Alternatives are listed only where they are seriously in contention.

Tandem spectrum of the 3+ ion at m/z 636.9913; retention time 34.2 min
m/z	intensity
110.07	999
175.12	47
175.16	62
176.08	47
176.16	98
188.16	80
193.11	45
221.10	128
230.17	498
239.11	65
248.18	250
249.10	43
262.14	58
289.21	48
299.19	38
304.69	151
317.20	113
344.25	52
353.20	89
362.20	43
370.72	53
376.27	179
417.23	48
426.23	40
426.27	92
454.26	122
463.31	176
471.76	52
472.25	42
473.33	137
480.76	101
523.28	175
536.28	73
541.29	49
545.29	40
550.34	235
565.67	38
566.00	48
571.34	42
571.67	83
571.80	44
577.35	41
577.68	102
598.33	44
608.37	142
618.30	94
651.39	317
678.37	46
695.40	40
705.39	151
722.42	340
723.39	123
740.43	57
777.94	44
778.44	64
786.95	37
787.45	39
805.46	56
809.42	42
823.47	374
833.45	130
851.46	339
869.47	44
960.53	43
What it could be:
#1 [+229.1629]-SHS[+79.9663]LSQHTATSSK[+229.1629] (0.50)
#2 [+229.1629]-SHSLS[+79.9663]QHTATSSK[+229.1629] (0.45)
Same sequence; the site is what is uncertain.
Protein: Nuclear pore complex protein Nup153 (NUP153, P49790) | Protein positions: 215-227 | Protein's organism: Homo sapiens | Precursor neutral mass: 1907.952 Da
Ion assignments, assuming the first:
* 110.07 = imm H
* 221.10 = internal HT-H2O
* 230.17 = whole tag
* 239.11 = internal HT
* 262.14 = b3-H3PO4(2+)
* 289.21 = a1
* 317.20 = b1
* 362.20 = b5-H3PO4(2+)
* 376.27 = y1
* 426.23 = b6-H3PO4(2+)
* 426.27 = a2
* 454.26 = b2
* 463.31 = y2
* 471.76 = y7-H2O(2+)
* 472.25 = y7-NH3(2+)
* 480.76 = y7(2+)
* 523.28 = b3-H3PO4
* 536.28 = y8-NH3(2+)
* 545.29 = b8-H3PO4(2+)
* 550.34 = y3
* 651.39 = y4
* 722.42 = y5
* 723.39 = b5-H3PO4
* 805.46 = y6-H2O
* 823.47 = y6
* 851.46 = b6-H3PO4
* 960.53 = y7

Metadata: The origin of the sample is Homo sapiens. The sample: strain: KKU-213; material: biliary tract cancer cells; extract: IMAC phosphopeptide enrichment. Proteins were cut into peptides with trypsin. Mass spectrometer: Q Exactive.